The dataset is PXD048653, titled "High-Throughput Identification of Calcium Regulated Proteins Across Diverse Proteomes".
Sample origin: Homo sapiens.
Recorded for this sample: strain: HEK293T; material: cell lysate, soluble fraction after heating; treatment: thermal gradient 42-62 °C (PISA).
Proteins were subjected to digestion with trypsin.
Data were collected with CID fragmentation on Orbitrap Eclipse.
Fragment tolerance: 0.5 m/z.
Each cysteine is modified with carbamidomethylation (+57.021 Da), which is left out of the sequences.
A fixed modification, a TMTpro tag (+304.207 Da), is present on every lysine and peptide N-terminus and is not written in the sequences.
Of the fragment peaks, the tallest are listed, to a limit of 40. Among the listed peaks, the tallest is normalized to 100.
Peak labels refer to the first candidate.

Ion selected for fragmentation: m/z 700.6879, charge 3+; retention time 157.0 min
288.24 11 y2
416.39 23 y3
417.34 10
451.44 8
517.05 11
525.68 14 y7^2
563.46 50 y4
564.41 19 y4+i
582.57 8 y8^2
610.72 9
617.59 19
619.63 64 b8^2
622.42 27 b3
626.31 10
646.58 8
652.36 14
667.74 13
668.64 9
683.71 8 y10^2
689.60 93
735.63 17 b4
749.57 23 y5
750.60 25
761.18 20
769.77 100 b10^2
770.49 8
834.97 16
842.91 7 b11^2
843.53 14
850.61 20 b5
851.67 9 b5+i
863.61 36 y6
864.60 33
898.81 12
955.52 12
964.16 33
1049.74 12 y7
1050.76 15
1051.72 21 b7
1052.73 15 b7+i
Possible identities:
#1 STELDSNWNWFQLR [secure, 99%]
Mods: only the fixed ones | Bond coverage: 10 of 13 | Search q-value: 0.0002 | Protein match: ADP-ribosylation factor GTPase-activating protein 2 (ARFGAP2, Q8N6H7) | Residues: 65-78 | Residues the ladder does not order: S1-E3, L13-R14